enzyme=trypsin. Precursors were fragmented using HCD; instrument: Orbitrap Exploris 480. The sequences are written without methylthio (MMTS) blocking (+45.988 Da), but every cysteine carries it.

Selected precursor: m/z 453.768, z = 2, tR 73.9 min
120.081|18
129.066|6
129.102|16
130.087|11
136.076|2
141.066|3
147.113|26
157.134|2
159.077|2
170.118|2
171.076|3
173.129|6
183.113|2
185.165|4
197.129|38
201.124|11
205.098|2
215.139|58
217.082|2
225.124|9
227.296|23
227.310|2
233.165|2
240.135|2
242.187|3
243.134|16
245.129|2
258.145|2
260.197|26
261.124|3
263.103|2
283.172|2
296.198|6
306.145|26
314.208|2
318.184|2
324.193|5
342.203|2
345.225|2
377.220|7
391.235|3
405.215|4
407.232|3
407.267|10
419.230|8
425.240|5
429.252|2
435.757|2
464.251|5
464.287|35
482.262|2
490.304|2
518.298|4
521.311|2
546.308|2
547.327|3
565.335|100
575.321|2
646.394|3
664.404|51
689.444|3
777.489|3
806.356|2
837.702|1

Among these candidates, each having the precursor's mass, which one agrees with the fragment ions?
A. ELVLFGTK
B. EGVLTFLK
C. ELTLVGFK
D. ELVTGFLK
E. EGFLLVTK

Choose D, ELVTGFLK.

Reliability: firm, 99%
Annotated peaks: y1 at 147.11, y2 at 260.20, y3 at 407.27, y4 at 464.29, y5 at 565.34, y5++ at 283.17, y6 at 664.40, y7 at 777.49, b2 at 243.13, b3 at 342.20, y1-H2O at 129.10, y1-NH3 at 130.09, y2-H2O at 242.19, y5-H2O at 547.33, y6-H2O at 646.39, b2-H2O at 225.12, b3-H2O at 324.19, b4-H2O at 425.24, b5-H2O at 482.26, a2 at 215.14, a3 at 314.21, TG-H2O internal at 141.07, TG internal at 159.08, VT-CO internal at 173.13, VT-H2O internal at 183.11, VT internal at 201.12, GF internal at 205.10, VTG-H2O internal at 240.14, VTG internal at 258.15, TGF internal at 306.15, GFL internal at 318.18, VTGF internal at 405.22, TGFL internal at 419.23, F immonium at 120.08